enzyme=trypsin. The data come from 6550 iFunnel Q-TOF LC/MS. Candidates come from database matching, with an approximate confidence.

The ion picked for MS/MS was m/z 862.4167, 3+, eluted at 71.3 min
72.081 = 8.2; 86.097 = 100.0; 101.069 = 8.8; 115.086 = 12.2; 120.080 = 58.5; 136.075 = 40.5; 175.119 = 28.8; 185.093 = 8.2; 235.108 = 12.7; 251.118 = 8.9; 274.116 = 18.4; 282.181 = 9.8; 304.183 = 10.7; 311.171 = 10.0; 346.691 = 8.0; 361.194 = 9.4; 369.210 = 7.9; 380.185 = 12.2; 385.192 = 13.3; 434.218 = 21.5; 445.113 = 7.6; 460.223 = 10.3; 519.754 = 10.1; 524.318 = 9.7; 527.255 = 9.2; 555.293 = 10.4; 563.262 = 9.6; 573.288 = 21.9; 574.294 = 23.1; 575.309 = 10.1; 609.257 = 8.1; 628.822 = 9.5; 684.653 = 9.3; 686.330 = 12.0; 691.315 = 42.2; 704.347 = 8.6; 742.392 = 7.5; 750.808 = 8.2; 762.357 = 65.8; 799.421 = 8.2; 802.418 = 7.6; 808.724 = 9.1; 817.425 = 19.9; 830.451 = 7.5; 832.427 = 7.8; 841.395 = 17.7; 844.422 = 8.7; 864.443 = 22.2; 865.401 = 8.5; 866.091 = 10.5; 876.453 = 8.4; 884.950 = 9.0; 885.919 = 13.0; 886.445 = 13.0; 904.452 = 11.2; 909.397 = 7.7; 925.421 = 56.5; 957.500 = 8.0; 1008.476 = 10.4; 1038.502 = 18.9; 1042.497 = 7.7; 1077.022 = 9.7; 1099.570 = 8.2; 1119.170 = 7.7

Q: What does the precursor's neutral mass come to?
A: With 1.00728 as the proton mass, (m/z − 1.00728) × 3 = 2584.228 Da.

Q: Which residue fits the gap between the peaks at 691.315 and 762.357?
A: The spacing comes out at 71.042. That corresponds to alanine (A), residue mass 71.037.

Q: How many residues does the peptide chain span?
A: 23 amino acid residues.

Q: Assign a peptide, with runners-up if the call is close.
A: GSFPALMLSPVNFDALYAQEMQR
Match probability: 0.99

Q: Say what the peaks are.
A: 72.08 is Imm-V | 86.10 is Imm-L/I | 101.07 is Imm-Q | 120.08 is Imm-F | 136.08 is Imm-Y | 175.12 is y1 | 185.09 is SP internal | 235.11 is SF internal | 274.12 is b3-18 | 282.18 is PAL internal | 311.17 is PVN internal | 434.22 is y3 | 460.22 is b5 | 519.75 is y8(2+) | 555.29 is b6-18 | 563.26 is y4 | 686.33 is y11(2+) | 691.32 is y5 | 704.35 is b7 | 762.36 is y6 | 799.42 is b8-18 | 817.43 is b8 | 841.40 is y14(2+) | 886.45 is b9-18 | 904.45 is b9 | 925.42 is y7 | 1038.50 is y8

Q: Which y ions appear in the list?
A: y1, y3, y4, y5, y6, y7, y8, y11 and y14.

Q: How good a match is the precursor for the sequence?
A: The calculated m/z comes out at 862.4224, for an error of -6.6 ppm.

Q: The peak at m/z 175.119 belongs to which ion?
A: You are looking at y1 at m/z 175.119, which corresponds to the last residue (R), charge 1+.

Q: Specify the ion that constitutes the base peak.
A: That peak, m/z 86.097, is Imm-L/I: the immonium ion of leucine or isoleucine.